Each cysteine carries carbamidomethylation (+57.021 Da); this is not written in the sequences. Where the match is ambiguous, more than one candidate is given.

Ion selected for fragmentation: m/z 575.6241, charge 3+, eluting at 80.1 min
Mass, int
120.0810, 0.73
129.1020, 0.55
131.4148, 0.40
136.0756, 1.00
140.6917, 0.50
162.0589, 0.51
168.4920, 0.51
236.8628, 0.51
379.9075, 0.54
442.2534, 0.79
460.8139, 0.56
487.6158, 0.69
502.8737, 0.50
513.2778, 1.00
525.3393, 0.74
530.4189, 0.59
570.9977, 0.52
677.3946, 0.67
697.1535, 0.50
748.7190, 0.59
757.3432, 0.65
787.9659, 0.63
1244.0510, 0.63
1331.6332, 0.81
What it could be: {"RAGLDEDQYAQFLAK": "tentative"}
Matched peaks:
- 677.3946: y(6)
- 513.2778: b(5)
- 757.3432: b(7)
- 129.1020: y(1)-H2O
- 120.0810: immonium F
- 136.0756: immonium Y

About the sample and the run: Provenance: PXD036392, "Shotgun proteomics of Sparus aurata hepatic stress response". Sample organism: Sparus aurata. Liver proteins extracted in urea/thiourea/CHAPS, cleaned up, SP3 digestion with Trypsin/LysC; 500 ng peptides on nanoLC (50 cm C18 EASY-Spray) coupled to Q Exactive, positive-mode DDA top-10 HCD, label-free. Experimental condition: material: liver; trial: overcrowding; time: 54 days. Proteolysis: trypsin. These spectra were measured on Q Exactive.